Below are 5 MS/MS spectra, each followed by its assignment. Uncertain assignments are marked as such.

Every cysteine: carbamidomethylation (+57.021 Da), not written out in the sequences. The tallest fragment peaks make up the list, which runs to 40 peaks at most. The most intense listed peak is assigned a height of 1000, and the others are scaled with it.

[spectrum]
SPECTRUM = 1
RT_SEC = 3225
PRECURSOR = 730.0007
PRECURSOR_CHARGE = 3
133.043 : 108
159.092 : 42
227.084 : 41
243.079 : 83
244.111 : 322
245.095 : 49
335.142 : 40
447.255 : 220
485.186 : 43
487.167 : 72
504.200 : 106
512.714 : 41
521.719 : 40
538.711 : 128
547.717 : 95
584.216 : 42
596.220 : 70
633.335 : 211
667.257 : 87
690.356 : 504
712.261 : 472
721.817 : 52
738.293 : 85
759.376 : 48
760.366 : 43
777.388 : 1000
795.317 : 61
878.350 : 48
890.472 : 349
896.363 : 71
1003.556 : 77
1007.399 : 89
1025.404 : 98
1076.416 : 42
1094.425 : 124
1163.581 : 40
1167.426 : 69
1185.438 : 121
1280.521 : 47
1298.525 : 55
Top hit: unassigned

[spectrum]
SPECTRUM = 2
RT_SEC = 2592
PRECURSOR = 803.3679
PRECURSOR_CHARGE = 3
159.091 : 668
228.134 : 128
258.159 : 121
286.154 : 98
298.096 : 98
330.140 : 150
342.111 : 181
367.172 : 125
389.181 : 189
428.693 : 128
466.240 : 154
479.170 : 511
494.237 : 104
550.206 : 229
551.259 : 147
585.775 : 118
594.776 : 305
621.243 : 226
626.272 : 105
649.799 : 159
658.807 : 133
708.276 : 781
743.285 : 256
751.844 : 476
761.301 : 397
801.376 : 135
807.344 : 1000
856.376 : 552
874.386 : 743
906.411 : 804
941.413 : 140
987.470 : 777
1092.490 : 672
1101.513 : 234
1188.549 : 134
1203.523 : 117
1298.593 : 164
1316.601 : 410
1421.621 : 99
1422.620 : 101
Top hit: no peptide assigned

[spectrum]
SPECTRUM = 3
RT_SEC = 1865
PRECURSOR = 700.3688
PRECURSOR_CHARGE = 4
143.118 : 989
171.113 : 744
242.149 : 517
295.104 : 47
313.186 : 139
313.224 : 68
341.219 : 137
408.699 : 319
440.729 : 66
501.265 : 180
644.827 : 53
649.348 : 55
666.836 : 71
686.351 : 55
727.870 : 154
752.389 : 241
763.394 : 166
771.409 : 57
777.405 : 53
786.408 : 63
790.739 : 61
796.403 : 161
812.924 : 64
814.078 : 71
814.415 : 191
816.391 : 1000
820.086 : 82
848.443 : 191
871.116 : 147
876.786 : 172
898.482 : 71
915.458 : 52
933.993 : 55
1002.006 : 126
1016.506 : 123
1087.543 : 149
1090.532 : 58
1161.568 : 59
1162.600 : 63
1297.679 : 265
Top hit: AVAVAPTSVHSSVGHTPIATVPAM[Oxidation]PQEK, 90%
Formula: C122H200N34O39S; Cleavages seen: 11 of 27; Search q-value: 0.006
Marked peaks: 501.265 [y4], 816.391 [y7], 408.699 [y7++], 915.458 [y8], 1016.506 [y9], 1087.543 [y10], 1297.679 [y12], 649.348 [y12++], 1002.006 [y19++], 796.403 [y23+++], 820.086 [y24+++], 876.786 [y26+++], 171.113 [b2], 242.149 [b3], 341.219 [b4], 752.389 [y7-CH4SO], 143.118 [a2], 313.224 [a4]

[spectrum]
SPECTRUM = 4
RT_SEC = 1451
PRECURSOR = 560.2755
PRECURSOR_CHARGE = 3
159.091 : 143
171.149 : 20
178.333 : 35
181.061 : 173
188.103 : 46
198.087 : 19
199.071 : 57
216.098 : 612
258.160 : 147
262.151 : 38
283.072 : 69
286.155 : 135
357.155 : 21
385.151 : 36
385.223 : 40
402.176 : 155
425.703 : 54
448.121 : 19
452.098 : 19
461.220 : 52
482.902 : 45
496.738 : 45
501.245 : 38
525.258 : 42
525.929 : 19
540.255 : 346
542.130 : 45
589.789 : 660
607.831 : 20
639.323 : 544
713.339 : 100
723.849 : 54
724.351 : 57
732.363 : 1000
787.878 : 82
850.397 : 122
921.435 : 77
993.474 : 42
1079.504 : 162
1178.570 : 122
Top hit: SQWVVSAAHCYKSR, 99%
Formula: C73H111N23O21S; Cleavages seen: 9 of 13; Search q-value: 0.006; Species: Sus scrofa
Marked peaks: 262.151 [y2], 713.339 [y5], 850.397 [y6], 425.703 [y6++], 921.435 [y7], 461.220 [y7++], 496.738 [y8++], 1079.504 [y9], 540.255 [y9++], 1178.570 [y10], 589.789 [y10++], 639.323 [y11++], 732.363 [y12++], 216.098 [b2], 402.176 [b3], 501.245 [b4], 723.849 [y12-NH3++], 787.878 [y13-NH3++], 198.087 [b2-H2O], 199.071 [b2-NH3], 385.151 [b3-NH3], 188.103 [a2], 258.160 [WV-CO internal], 286.155 [WV internal], 385.223 [WVV internal], 159.091 [immonium W], 724.351 [y12-NH3++ M+1]

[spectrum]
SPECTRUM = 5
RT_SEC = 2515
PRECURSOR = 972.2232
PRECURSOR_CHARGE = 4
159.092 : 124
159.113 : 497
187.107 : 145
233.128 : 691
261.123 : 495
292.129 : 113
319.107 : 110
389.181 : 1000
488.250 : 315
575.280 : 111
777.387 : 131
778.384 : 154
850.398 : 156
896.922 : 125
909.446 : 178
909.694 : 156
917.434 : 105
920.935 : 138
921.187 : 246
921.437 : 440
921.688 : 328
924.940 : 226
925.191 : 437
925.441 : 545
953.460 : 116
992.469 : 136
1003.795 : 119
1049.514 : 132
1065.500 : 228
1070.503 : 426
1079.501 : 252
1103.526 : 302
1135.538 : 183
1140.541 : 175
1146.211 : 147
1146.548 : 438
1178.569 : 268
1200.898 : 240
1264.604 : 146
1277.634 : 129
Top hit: LPYQVSLNSGYHFCGGSLINSQWVVSAAHCYKSR, 60%
Marked peaks: 850.398 [y6], 921.437 [y7], 992.469 [y8], 1079.501 [y9], 1178.569 [y10], 1277.634 [y11], 896.922 [y15++], 953.460 [y16++], 159.092 [immonium W]

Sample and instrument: The proteins had been digested by trypsin. MS2 spectra: HCD, acquired on Orbitrap Fusion Lumos.